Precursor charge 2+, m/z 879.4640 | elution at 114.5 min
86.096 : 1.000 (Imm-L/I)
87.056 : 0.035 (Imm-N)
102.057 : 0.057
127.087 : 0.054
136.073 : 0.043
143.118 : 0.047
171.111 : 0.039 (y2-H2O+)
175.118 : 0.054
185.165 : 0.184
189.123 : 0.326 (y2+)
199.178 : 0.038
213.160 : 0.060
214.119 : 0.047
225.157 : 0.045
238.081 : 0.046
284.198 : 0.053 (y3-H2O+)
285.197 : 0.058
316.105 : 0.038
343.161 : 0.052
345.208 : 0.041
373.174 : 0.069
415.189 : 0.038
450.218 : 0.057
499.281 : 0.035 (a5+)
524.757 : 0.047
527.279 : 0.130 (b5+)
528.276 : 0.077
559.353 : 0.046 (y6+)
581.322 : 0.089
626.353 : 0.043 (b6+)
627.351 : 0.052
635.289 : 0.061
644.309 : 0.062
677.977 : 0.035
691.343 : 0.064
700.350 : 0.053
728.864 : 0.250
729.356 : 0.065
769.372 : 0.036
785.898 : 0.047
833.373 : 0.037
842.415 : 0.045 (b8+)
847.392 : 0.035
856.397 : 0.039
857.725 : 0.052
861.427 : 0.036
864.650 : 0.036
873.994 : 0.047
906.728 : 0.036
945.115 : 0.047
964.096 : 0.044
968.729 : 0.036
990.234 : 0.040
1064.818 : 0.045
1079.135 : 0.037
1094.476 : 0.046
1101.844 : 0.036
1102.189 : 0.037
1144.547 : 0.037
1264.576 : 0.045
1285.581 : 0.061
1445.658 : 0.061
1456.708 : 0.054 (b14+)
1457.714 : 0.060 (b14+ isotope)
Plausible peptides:
1) EAINVVTDEIDSLGLLG	90%
Modifications: none | Calculated monoisotopic mass: 1756.9095 Da | Bonds covered: 6 of 16 | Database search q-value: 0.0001 | Taxon: Haloferax mediterranei | Neutral mass: 1756.913 Da | Order not fixed by the main ion series: E1-V5, T7-D8, E9-D11, S12-G14, L16-G17

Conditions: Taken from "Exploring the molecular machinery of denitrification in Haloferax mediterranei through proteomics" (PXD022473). In terms of species, the sample is from Haloferax mediterranei ATCC 33500. Experimental condition: strain: R-4 (ATCC 33500); material: membrane fraction (detergent micelles); genotype: wild type; treatment: anaerobic with 50 mM nitrate (denitrifying); time: 6 days anaerobic incubation; medium: 20% salt water with 0.5% yeast extract; extract: Triton X-100 solubilised membrane proteins; method: reversed-phase peptide LC, positive ESI QTOF, Auto MS/MS. Peptides were generated by digestion with trypsin. Dissociation method: CID.